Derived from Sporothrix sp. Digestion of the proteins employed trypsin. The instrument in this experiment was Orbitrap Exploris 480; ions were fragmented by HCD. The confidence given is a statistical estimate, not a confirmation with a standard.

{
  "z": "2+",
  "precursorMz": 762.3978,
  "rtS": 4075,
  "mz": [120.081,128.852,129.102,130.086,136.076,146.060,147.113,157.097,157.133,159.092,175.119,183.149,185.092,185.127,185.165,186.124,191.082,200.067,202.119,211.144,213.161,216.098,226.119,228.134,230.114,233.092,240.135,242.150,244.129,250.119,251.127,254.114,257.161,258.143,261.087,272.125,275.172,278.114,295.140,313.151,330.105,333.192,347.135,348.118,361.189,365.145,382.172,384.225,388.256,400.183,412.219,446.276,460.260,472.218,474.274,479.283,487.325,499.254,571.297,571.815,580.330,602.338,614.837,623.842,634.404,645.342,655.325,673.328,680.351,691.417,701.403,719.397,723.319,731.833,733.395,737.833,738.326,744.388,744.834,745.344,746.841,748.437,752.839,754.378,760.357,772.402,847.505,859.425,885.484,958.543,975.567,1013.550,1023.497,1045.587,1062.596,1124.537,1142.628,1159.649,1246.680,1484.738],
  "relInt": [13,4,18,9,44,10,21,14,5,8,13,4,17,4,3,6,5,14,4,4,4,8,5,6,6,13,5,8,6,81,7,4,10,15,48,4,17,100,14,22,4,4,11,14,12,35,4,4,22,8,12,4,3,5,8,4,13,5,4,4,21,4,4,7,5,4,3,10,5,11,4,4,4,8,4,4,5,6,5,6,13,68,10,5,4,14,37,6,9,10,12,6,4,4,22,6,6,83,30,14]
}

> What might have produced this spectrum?
NYSPSQVGGFVLQK
Reliability: 99%

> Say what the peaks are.
imm F = 120.081, y1-H2O = 129.102, y1-NH3 = 130.086, imm Y = 136.076, y1 = 147.113, int(VG) = 157.097, int(SP) = 185.092, int(VL-CO) = 185.165, int(VL) = 213.161, int(SQ) = 216.098, int(QV) = 228.134, int(LQ) = 242.150, a2 = 250.119, int(SPS-H2O) = 254.114, y2-H2O = 257.161, y2-NH3 = 258.143, b2-NH3 = 261.087, int(SPS) = 272.125, y2 = 275.172, b2 = 278.114, int(PSQ-H2O) = 295.140, int(PSQ) = 313.151, b3-H2O = 347.135, b3-NH3 = 348.118, int(VGGF) = 361.189, b3 = 365.145, y3 = 388.256, int(SPSQ) = 400.183, int(PSQV) = 412.219, y4 = 487.325, y11-NH3++ = 571.815, y11++ = 580.330, y12-H2O++ = 614.837, y12++ = 623.842, y6 = 691.417, y7 = 748.437, y8 = 847.505, y9-NH3 = 958.543, y9 = 975.567, y10 = 1062.596, y11-NH3 = 1142.628, y11 = 1159.649, y12 = 1246.680